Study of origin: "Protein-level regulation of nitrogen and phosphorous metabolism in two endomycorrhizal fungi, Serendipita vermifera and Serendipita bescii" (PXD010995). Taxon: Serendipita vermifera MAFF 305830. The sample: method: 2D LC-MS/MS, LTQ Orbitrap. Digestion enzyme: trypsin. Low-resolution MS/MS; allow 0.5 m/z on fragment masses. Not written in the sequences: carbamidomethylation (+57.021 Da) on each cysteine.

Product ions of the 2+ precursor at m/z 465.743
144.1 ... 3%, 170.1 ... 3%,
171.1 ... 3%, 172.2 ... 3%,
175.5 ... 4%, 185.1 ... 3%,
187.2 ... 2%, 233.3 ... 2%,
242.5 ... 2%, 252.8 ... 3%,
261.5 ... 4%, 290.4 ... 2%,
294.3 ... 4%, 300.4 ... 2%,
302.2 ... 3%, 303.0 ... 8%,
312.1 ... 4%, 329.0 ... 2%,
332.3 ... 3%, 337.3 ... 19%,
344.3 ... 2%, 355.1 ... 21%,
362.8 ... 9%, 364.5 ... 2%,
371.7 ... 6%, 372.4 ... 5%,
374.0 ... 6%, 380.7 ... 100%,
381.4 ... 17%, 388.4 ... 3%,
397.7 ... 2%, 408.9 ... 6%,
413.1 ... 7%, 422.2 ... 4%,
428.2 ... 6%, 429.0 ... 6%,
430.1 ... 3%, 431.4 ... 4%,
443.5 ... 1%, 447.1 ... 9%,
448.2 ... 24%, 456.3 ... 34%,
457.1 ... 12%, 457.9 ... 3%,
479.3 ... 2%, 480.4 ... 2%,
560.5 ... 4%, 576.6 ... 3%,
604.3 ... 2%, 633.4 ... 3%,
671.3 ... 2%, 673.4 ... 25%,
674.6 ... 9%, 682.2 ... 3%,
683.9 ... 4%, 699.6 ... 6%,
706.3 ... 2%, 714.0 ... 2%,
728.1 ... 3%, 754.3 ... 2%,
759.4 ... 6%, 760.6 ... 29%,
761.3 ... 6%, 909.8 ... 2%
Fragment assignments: 380.7 is y_6++; 456.3 is prec-H2O++; 760.6 is y_6+; 673.4 is y_5+; 355.1 is b_4+; 337.3 is b_4-H2O+ or y_5++; 674.6 is y_5+ 13C; 312.1 is y_2+; 171.1 is b_2+
Leading candidate: AVSPYTHR, probability 0.99
Matched intensity: 50%; Backbone bonds with an ion: 4 of 7; Protein: Protein transport protein sec16 (M408DRAFT_16038, A0A0C3BC50); Species: Serendipita vermifera; Neutral mass: 929.471 Da